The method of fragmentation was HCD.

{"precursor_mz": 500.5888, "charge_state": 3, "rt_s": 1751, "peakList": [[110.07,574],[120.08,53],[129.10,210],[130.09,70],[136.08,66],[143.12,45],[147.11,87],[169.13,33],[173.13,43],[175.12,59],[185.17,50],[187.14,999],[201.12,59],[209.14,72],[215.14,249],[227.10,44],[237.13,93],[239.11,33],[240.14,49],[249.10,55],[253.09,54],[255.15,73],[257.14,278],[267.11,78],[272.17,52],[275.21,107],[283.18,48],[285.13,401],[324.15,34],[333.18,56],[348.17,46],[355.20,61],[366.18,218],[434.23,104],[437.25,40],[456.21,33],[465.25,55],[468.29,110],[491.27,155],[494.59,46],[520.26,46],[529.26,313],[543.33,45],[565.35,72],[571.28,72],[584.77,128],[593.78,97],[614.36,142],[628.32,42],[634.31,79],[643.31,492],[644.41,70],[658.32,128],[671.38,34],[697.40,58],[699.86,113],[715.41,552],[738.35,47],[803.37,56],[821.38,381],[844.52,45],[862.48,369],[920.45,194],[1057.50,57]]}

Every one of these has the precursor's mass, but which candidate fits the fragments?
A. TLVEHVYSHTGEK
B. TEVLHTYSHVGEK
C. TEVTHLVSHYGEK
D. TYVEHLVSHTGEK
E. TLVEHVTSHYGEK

Candidate A, TLVEHVYSHTGEK. How many b and y ions match? 13 for A, 6 for B, 4 for C, 7 for D and 11 for E.

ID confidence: 0.99
Assignments: 110.07 [immonium H] | 129.10 [y1-H2O] | 130.09 [y1-NH3] | 136.08 [immonium Y] | 147.11 [y1] | 187.14 [a2] | 209.14 [int HV-CO] | 215.14 [b2] | 237.13 [int HV] | 239.11 [int HT] | 249.10 [int EH-H2O] | 267.11 [int EH] | 333.18 [y3] | 348.17 [int VEH-H2O] | 366.18 [int VEH] | 434.23 [y4] | 465.25 [int VEHV] | 494.59 [p-H2O 3+] | 520.26 [y9-H2O 2+] | 529.26 [y9 2+] | 571.28 [y5] | 584.77 [y10-H2O 2+] | 593.78 [y10 2+] | 634.31 [y11-H2O 2+] | 643.31 [y11 2+] | 658.32 [y6] | 699.86 [y12 2+] | 803.37 [y7-H2O] | 821.38 [y7] | 920.45 [y8] | 1057.50 [y9]